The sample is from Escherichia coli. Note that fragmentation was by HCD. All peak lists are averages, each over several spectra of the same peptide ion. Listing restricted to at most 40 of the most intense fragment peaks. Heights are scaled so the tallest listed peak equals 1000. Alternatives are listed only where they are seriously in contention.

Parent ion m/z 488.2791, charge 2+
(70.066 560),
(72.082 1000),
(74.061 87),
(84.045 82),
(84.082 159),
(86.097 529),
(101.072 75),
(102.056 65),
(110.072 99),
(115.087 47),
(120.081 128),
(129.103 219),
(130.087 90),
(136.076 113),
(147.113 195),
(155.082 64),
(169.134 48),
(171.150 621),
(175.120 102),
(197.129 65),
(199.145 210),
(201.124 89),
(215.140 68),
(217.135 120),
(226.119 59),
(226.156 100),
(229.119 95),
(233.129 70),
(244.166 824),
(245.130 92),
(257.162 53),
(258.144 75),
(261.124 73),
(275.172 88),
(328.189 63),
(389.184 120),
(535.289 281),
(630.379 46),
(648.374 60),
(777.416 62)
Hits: {"VVELPYQK": 0.99}
Molecular formula: C46H74N10O13
Calculated monoisotopic mass: 974.5437 Da
Explained intensity: 72%
Bond coverage: 5 of 7
Marked peaks: y1 at 147.113, y2 at 275.172, y4 at 535.289, y5 at 648.374, y6 at 777.416, b2 at 199.145, b3 at 328.189, y1-H2O at 129.103, y1-NH3 at 130.087, y2-H2O at 257.162, y2-NH3 at 258.144, a2 at 171.150, int VE-CO at 201.124, int VE at 229.119, int PY-CO at 233.129, int PY at 261.124, int PYQ at 389.184, immonium P at 70.066, immonium V at 72.082, immonium E-H2O at 84.045, immonium K-NH3 at 84.082, immonium L/I at 86.097, immonium Q at 101.072, immonium E at 102.056, immonium Y at 136.076